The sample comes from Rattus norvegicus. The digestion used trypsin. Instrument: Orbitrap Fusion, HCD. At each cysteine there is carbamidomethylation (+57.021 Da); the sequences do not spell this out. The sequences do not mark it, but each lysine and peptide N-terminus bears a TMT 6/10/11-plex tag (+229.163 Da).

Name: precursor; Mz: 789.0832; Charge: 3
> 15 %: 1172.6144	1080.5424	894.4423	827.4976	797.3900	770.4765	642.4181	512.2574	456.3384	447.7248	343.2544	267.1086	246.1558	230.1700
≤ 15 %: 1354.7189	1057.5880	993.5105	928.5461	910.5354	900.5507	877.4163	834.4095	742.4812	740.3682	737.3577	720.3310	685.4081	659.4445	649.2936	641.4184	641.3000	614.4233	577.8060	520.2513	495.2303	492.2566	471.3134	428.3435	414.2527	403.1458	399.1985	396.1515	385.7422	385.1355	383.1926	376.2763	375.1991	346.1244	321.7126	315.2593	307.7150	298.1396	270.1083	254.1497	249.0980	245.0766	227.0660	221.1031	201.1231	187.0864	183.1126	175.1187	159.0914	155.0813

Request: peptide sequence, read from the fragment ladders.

The precursor has m/z 789.0832 and charge 3+, which gives a neutral mass of 2364.228 Da.

y ions read from the C-terminal end; the starting point is water plus a proton (19.018):
y1 175.1187: +156.1009 = R
y2 246.1558: +71.0371 = A
y3 375.1991: +129.0433 = E
y4 512.2574: +137.0583 = H
y5 641.3000: +129.0426 = E
y6 740.3682: +99.0682 = V
y7 797.3900: +57.0218 = G
y8 894.4423: +97.0523 = P
y9 993.5105: +99.0682 = V
y10 1080.5424: +87.0319 = S
From the final y ion to the full peptide (MH+): 1284.69 = a gap, left open

Starting from a proton (1.007), the b series reads from the N-terminus:
b1 343.2544: +342.2471 = L/I with the terminal +229.16
b2 456.3384: +113.0840 = L/I
b3 642.4181: +186.0797 = W
b4 770.4765: +128.0584 = Q
b5 827.4976: +57.0211 = G
b6 928.5461: +101.0485 = T
b7 1057.5880: +129.0419 = E
b8 1172.6144: +115.0264 = D

Given the precursor mass, the b ion at 1172.6144 and the y ion at 1080.5424 break bonds that are 113.09 apart: L/I

The peptide assignment is ILWQGTEDLSVPGVEHEAR, for which the calculated mass is 2364.228 Da. Caveat: nothing in these steps tells L from I.

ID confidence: confident, 99%
Ion assignments:
  155.0813 internal-PG
  159.0914 Imm-W
  175.1187 y1
  183.1126 internal-LS-H2O
  201.1231 internal-LS
  227.0660 internal-ED-H2O
  230.1700 cleaved tag
  245.0766 internal-ED
  246.1558 y2
  249.0980 internal-EH-H2O
  254.1497 internal-VPG
  267.1086 internal-EH
  315.2593 a1
  343.2544 b1
  346.1244 internal-TED
  375.1991 y3
  383.1926 internal-PGVE
  396.1515 internal-EHE
  399.1985 y7++
  403.1458 internal-GTED
  428.3435 a2
  447.7248 y8++
  456.3384 b2
  495.2303 y4-NH3
  512.2574 y4
  520.2513 internal-PGVEH
  614.4233 a3
  641.3000 y5
  642.4181 b3
  649.2936 internal-PGVEHE
  740.3682 y6
  742.4812 a4
  770.4765 b4
  797.3900 y7
  827.4976 b5
  877.4163 y8-NH3
  894.4423 y8
  900.5507 a6
  910.5354 b6-H2O
  928.5461 b6
  993.5105 y9
  1057.5880 b7
  1080.5424 y10
  1172.6144 b8
  1354.7189 b10-H2O